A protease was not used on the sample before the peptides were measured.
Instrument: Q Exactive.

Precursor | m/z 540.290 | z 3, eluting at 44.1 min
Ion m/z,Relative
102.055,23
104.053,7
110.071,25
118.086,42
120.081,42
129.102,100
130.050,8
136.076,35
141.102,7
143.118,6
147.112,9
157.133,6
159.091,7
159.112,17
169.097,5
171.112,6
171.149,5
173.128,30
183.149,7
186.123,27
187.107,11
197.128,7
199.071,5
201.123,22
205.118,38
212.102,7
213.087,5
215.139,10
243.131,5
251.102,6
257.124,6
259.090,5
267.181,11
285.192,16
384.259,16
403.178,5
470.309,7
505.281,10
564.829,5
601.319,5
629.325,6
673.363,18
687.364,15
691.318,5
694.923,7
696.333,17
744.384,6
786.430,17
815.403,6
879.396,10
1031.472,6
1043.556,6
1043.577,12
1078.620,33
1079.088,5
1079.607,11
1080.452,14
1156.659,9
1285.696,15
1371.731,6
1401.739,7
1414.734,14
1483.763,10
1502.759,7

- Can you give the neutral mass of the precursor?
  Using (m/z − 1.00728) × 3, the mass is 1617.848 Da.

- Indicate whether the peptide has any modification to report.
  Negative.

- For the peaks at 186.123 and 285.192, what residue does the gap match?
  The step is 99.069; valine (V) has residue mass 99.068 and matches it.

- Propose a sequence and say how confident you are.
  GKVVSSEVKEIEESV, probability 99%

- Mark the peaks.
  E immonium: 102.06
y1: 118.09
b2-17: 169.10
b2: 186.12
y2-18: 187.11
y2: 205.12
b3-18: 267.18
b3: 285.19
b4: 384.26
internal VSSE: 403.18
b7: 687.36
b8: 786.43
y7-18: 815.40
b10: 1043.58
b11: 1156.66
b12: 1285.70
b13: 1414.73
b14-18: 1483.76

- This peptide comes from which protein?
  Keratin, type I cytoskeletal 20 (Krt20, Q9D312), residues 417 to 431.

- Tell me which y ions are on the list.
  y1 and y2.

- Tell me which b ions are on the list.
  b2, b3, b4, b7, b8, b10, b11, b12 and b13.

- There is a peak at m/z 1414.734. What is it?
  What appears at m/z 1414.734 is b13, namely the first 13 residues (GKVVSSEVKEIEE), charge 1+.